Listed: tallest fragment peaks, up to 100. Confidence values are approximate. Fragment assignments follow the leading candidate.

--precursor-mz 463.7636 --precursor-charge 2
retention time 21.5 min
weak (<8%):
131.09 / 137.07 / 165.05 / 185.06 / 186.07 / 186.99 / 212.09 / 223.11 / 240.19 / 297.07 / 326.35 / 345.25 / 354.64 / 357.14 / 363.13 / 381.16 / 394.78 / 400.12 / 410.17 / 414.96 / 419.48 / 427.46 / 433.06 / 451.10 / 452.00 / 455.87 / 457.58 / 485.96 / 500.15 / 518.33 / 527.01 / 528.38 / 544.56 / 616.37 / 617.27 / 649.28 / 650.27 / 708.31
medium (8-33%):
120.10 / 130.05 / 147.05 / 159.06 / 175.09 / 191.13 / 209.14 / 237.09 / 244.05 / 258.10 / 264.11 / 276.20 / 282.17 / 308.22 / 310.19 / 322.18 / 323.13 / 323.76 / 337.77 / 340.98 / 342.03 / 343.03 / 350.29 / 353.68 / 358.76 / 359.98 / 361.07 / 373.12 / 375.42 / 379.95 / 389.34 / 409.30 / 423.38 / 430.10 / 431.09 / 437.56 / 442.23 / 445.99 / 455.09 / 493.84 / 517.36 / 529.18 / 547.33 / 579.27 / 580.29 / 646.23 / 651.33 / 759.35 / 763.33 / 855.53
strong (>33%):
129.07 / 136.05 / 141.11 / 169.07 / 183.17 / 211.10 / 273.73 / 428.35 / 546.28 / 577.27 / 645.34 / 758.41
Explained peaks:
| m/z | ion |
|---|---|
| 175.09 | y1 |
| 409.30 | y3 |
| 546.28 | y4 |
| 273.73 | y4 2+ |
| 645.34 | y5 |
| 323.13 | y5 2+ |
| 758.41 | y6 |
| 379.95 | y6 2+ |
| 855.53 | y7 |
| 428.35 | y7 2+ |
| 169.07 | b2 |
| 282.17 | b3 |
| 518.33 | b5 |
| 264.11 | b3-H2O |
| 363.13 | b4-H2O |
| 141.11 | a2 |
| 136.05 | imm Y |
| 410.17 | y3 M+1 |
| 547.33 | y4 M+1 |
| 646.23 | y5 M+1 |
| 759.35 | y6 M+1 |
Peptide call: APIVHAYR (0.99)
Modified residues: none; Molecular formula: C43H67N13O10; Explained intensity: 45%; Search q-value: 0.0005; Source protein: Pyruvate dehydrogenase [ubiquinone] (poxB, A0A7Y7US09); Protein positions: 228-235; Precursor neutral mass: 925.513 Da; Order not shown by the fragments: A6-Y7

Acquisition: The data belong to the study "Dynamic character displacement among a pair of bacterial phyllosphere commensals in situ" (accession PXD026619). The study's record names Rhizobium sp. Leaf68 and Sphingomonas sp. Leaf257. Enzyme: trypsin. The instrument in this experiment was Orbitrap Fusion; ions were fragmented by HCD. Fragment tolerance: 0.5 m/z.